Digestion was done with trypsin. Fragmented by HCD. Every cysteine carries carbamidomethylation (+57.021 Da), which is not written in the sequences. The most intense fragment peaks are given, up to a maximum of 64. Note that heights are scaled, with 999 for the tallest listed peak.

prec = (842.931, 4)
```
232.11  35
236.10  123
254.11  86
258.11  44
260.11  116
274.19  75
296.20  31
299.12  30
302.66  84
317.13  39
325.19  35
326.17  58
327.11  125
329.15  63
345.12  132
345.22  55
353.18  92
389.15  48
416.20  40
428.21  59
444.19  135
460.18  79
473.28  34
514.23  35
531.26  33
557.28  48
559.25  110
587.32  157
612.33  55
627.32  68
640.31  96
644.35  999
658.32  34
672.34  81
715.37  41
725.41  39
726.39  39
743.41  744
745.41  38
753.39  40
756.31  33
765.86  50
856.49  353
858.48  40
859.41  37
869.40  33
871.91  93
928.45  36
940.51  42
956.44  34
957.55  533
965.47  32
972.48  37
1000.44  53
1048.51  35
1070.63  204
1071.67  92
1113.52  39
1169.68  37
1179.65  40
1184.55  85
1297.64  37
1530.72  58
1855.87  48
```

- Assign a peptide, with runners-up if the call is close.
  MGAEAVLALMDADKNPDLPSCVITLVGNQAVR
Probability correct: 99%

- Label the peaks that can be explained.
  a3 = 232.11, GAE internal = 258.11, b3 = 260.11, y2 = 274.19, PDL internal = 326.17, PSC-H2O internal = 327.11, GAEA internal = 329.15, PSC internal = 345.12, y3 = 345.22, b4 = 389.15, PSCV internal = 444.19, b5 = 460.18, y4 = 473.28, a6 = 531.26, PSCVI internal = 557.28, b6 = 559.25, y5 = 587.32, y6-NH3 = 627.32, y6 = 644.35, PSCVIT internal = 658.32, b7 = 672.34, y7-NH3 = 726.39, y7 = 743.41, b15^2 = 765.86, y8 = 856.49, b17^2 = 871.91, b18^2 = 928.45, y9-NH3 = 940.51, y9 = 957.55, y10 = 1070.63, b15 = 1530.72, b18 = 1855.87

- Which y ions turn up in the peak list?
  y2, y3, y4, y5, y6, y7, y8, y9 and y10.